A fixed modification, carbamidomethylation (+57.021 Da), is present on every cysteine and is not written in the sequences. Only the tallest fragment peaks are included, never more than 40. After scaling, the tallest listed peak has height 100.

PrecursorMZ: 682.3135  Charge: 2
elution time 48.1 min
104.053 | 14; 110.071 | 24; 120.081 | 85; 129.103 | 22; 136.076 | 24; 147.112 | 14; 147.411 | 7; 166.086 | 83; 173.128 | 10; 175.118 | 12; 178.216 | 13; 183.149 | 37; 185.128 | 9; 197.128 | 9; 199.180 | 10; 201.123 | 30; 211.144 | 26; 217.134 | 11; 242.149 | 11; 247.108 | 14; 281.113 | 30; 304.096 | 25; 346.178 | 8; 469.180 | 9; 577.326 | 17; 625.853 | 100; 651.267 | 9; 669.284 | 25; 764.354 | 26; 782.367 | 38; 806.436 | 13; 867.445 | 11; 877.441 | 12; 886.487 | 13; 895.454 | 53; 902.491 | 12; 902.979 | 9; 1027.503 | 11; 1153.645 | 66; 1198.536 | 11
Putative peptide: DLDSHTLIMGDF
Estimated confidence: 90%
Calculated mass: 1362.6126 Da; Error: -0.1 ppm; Matched intensity: 50%; Bond coverage: 5 of 11; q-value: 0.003; Precursor neutral mass: 1362.612 Da; Termini: one end was not made by the enzyme; Order not shown by the fragments: D1-T6, M9-G10
Assignments:
* 104.053 = imm. M
* 110.071 = imm. H
* 120.081 = imm. F
* 166.086 = y1
* 201.123 = a2
* 281.113 = y2
* 304.096 = int(MGD)
* 469.180 = y4
* 651.267 = b6-H2O
* 669.284 = b6
* 764.354 = b7-H2O
* 782.367 = b7
* 867.445 = a8
* 877.441 = b8-H2O
* 895.454 = b8
* 1198.536 = b11

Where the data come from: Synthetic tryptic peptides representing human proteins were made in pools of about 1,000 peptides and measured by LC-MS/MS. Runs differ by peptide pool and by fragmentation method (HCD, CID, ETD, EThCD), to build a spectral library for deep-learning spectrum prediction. Experimental condition: run type: standard; material: synthetic tryptic peptide pool. Acquisition: HCD on Orbitrap Fusion ETD. Origin: chemical peptide synthesis.